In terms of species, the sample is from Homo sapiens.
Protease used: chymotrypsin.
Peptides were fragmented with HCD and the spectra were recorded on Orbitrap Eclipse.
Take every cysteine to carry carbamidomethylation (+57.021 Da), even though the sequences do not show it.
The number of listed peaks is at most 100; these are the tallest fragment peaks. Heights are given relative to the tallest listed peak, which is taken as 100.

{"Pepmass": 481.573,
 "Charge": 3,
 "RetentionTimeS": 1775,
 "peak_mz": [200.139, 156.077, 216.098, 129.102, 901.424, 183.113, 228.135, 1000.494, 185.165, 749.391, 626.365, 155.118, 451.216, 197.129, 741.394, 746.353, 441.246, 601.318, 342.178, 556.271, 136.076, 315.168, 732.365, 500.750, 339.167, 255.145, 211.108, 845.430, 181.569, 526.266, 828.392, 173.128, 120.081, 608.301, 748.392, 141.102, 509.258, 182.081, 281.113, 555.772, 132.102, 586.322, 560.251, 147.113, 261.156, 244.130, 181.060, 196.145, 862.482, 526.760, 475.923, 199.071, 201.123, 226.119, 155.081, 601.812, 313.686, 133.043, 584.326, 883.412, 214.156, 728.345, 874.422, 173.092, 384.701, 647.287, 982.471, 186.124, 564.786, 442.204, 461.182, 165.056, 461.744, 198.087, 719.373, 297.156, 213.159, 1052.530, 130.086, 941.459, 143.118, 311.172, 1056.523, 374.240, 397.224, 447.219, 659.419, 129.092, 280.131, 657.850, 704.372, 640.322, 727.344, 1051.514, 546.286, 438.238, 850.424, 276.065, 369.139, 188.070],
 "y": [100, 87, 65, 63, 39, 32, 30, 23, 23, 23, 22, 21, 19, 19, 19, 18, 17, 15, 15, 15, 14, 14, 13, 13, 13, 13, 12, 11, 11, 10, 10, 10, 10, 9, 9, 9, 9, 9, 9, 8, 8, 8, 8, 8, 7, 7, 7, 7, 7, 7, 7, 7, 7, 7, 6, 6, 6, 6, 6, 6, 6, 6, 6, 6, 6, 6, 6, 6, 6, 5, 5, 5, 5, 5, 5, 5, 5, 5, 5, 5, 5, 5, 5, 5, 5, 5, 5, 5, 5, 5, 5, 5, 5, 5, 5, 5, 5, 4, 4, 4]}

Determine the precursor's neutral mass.
1441.697 Da; that is (m/z − 1.00728) times 3.

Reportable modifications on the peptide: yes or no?
The answer is no.

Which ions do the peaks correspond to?
ion	m/z
y1	156.077
y2	255.145
y3	342.178
y4	441.246
y6	626.365
y6 2+	313.686
y7	741.394
y8	901.424
y8 2+	451.216
y9	1000.494
y9 2+	500.750
y10 2+	564.786
y11 2+	608.301
b2	228.135
b3	315.168
y8-H2O	883.412
y10-H2O 2+	555.772
y10-NH3 2+	556.271
b2-NH3	211.108
b3-H2O	297.156
a2	200.139
int(CDGK)	461.182
imm C(cam)	133.043

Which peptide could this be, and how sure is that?
NLSQVCDGKVSVH
Confidence: 99%

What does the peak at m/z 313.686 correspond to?
The peak at m/z 313.686 is the ion y6 2+, which here means the last 6 residues (GKVSVH), charge 2+.

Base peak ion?
The peak at m/z 200.139 belongs to a2, i.e. the first 2 residues (NL), charge 1+, minus CO.

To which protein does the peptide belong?
Fatty acid synthase (FASN, P49327), residues 2463 to 2475.

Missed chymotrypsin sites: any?
missed=1; after L2.